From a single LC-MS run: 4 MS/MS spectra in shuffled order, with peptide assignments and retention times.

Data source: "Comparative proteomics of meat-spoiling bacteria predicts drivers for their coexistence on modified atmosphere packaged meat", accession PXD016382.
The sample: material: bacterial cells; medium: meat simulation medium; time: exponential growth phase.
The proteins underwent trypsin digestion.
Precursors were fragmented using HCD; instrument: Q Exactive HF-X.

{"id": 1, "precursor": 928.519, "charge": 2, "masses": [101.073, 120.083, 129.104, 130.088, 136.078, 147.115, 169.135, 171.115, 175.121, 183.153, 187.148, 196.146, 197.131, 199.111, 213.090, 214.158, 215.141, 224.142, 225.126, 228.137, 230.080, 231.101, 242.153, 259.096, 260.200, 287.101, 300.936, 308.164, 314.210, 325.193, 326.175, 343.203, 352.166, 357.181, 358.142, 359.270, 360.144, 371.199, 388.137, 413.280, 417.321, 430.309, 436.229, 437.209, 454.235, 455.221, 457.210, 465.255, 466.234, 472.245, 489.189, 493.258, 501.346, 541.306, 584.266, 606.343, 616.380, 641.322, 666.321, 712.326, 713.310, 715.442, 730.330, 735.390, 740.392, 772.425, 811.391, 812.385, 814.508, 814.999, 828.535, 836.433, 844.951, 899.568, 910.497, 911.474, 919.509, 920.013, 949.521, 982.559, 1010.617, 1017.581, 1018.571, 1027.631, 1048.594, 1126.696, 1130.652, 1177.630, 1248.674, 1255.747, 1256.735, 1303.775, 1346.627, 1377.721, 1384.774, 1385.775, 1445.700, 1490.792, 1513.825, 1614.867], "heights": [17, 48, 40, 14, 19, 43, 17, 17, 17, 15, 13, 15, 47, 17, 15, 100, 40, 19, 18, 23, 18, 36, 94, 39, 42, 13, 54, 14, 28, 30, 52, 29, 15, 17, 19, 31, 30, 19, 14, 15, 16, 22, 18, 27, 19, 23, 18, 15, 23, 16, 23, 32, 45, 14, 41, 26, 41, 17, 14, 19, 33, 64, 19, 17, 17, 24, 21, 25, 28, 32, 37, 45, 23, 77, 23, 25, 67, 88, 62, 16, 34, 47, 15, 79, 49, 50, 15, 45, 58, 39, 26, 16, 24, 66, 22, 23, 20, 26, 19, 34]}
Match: QLTEEEVQAIVN[Deamidated]AAVLK - firm, 99%
Assignments: a2 214.16; b2 242.15; prec-17(2+) 920.01; y10 1027.63; y9 899.57; prec-18(2+) 919.51; y7 715.44; b3-17 326.18; y11 1126.70; internal LT-18 197.13; y5 501.35; y1 147.12; y2 260.20; y6 616.38; b5-17 584.27; internal LT 215.14; y1-18 129.10; y12 1255.75; internal EE 259.10; y8 828.54; internal TE 231.10; y15 1614.87; b6-17 713.31; y3 359.27; b3-18 325.19; internal TEE 360.14; b3 343.20; b7-17 812.39; y13 isotope 1385.78; internal TEEE 489.19; b4-17 455.22; internal VQ 228.14; y4 430.31; y13 1384.77; b7-18 811.39; b6 730.33; b6-18 712.33; y14 1513.83; b2-18 224.14; b4-18 454.24; b2-17 225.13; internal EVQ 357.18; internal AV 171.12; a1 101.07; b4 472.25; y4-17 413.28; internal TE-18 213.09; y1-17 130.09; internal EEE 388.14; internal LT-28 187.15
tR = 63.2 min

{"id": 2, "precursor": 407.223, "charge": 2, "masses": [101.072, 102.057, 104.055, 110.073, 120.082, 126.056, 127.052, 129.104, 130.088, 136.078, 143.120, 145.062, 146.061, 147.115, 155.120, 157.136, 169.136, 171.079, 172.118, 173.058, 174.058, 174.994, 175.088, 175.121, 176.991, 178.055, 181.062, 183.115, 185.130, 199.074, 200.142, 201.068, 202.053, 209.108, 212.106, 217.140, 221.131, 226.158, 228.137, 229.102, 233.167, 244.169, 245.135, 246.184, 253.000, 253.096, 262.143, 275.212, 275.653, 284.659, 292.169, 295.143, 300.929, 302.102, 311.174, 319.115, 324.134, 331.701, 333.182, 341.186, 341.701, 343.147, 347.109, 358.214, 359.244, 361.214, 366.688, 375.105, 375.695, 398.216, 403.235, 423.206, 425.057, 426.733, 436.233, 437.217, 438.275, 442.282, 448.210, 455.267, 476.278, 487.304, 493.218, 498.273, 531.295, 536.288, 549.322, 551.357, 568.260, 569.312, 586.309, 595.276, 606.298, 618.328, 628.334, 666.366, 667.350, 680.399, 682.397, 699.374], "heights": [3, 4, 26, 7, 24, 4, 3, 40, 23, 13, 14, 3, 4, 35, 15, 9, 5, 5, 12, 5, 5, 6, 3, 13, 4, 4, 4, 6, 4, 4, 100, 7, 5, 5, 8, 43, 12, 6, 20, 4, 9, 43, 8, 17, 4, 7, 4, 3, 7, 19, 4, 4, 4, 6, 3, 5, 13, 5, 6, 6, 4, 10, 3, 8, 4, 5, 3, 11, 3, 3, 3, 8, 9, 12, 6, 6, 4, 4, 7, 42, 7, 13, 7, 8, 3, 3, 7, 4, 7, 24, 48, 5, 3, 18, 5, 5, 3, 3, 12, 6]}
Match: MLAHDVK - firm, 99%
Assignments: a2 217.14; y1-18 129.10; y1 147.12; imm M 104.06; y5 569.31; y1-17 130.09; y2 246.18; internal AHD 324.13; y6 682.40; b2 245.14; internal AHDV 423.21; y4 498.27; b5 568.26; imm H 110.07; internal LAHD 437.22; y3 361.21; y6(2+) 341.70; prec-18(2+) 398.22
tR = 34.3 min

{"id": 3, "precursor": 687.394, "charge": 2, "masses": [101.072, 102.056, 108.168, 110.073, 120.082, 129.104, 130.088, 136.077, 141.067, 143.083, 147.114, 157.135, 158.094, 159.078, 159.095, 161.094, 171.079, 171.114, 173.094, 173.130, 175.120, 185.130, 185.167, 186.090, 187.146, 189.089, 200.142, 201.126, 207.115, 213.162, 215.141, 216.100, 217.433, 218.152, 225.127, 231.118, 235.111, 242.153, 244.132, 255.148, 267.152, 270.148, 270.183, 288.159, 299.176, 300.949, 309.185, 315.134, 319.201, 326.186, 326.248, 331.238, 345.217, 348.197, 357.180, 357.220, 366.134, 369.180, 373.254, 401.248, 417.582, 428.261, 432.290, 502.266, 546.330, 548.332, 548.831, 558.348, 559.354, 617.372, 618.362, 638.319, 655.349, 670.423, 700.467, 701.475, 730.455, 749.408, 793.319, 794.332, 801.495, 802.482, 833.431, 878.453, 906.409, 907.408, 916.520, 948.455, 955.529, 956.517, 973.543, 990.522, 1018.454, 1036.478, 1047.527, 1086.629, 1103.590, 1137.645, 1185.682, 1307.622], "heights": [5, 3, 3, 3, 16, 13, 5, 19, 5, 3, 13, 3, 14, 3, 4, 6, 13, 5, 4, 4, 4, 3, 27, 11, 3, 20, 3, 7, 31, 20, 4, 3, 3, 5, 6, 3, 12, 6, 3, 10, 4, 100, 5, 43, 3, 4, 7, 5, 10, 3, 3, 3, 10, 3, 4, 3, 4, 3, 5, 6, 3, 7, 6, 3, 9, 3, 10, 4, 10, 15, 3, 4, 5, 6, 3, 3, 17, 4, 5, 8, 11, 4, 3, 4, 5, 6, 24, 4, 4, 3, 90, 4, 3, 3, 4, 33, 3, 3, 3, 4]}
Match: STVIGN[Deamidated]ALANITAK - firm, 99%
Assignments: b3-18 270.15; y10 973.54; b3 288.16; y11 1086.63; internal VI-28 185.17; y9 916.52; b2 189.09; internal VI 213.16; y7 730.46; y6 617.37; internal AN-28 158.09; b2-18 171.08; y1 147.11; y1-18 129.10; y8 801.50; internal AN 186.09; y3 319.20; y5 546.33; y2-17 201.13; a2 161.09; y4 432.29; y8(2+) 401.25; internal IG 171.11; internal VIG 270.18; y1-17 130.09; y2 218.15; y10-18 955.53; internal TA 173.09; internal IT 215.14; internal IGN[Deamidated]A 357.18; internal LAN 299.18; internal AL 185.13; y10-17 956.52; internal AL-28 157.14; y2-18 200.14; y7-17(2+) 357.22; internal IT-28 187.15
tR = 49.3 min

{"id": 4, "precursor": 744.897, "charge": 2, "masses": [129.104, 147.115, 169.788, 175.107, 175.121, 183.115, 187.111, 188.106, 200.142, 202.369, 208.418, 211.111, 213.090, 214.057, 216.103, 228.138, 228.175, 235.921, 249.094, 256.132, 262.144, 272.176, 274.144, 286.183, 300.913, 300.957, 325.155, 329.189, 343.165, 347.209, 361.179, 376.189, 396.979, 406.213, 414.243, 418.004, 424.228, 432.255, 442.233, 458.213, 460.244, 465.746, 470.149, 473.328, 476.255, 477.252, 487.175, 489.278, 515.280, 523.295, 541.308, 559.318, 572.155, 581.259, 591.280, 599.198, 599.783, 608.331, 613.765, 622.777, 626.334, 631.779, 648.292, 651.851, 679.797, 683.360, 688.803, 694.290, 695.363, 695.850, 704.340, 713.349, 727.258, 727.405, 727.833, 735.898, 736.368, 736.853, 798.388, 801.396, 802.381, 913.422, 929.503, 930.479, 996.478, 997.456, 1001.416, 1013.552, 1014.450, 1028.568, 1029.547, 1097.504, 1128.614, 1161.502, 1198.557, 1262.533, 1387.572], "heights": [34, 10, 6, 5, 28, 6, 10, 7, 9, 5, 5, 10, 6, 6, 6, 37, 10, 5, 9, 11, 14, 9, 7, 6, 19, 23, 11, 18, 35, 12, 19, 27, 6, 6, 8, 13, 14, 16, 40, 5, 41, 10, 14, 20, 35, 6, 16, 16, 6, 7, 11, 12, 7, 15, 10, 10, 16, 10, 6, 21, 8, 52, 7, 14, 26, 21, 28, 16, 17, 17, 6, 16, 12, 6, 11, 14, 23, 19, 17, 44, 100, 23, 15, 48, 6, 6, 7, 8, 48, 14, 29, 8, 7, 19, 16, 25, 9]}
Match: VSSSVVKPNN[Deamidated]EATR - firm, 98%
Assignments: y7 802.38; y8 930.48; b5 460.24; b5-18 442.23; b4-18 343.17; y4 476.26; y9 1029.55; y1 175.12; b4 361.18; y13(2+) 695.36; a5 432.26; prec-18(2+) 735.90; y12(2+) 651.85; y3 347.21; b6 559.32; b3-18 256.13; b6-18 541.31; y8(2+) 465.75; b2 187.11; y5 591.28; y11(2+) 608.33; b10 1013.55; b3 274.14; y10 1128.61; y9(2+) 515.28; internal SVV 286.18
tR = 26.0 min